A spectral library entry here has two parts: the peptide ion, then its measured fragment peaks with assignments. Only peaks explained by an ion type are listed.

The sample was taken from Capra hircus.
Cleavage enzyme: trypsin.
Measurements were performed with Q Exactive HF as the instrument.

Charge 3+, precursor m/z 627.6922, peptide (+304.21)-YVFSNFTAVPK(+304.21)
136.076 14 immonium Y
274.688 45 y2²⁺
305.208 34 intact tag
440.277 11 a1
451.314 70 y1
468.272 75 b1
530.357 13 y2-H2O
539.348 22 a2
548.367 100 y2
567.344 72 b2
714.406 39 b3
783.433 10 b4-H2O
915.479 41 b5
1062.540 8 b6
1145.580 7 b7-H2O
Probability correct: 0.99

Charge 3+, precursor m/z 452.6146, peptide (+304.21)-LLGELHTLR
102.055 31 immonium E
110.071 100 immonium H
112.087 5 immonium R-NH3
158.093 6 y1-NH3
175.119 39 y1
187.072 8 int. GE
239.115 11 int. HT
251.151 9 int. LH
254.654 15 y4-H2O²⁺
263.658 23 y4²⁺
288.202 10 y2
352.199 6 int. LHT
389.252 36 y3
390.296 14 a1
418.293 74 b1
508.302 10 y4-H2O
526.309 37 y4
531.379 9 b2
588.396 20 b3
639.394 18 y5
689.443 13 a4
717.442 17 b4
825.461 20 y7
938.535 7 y8
Probability correct: 0.99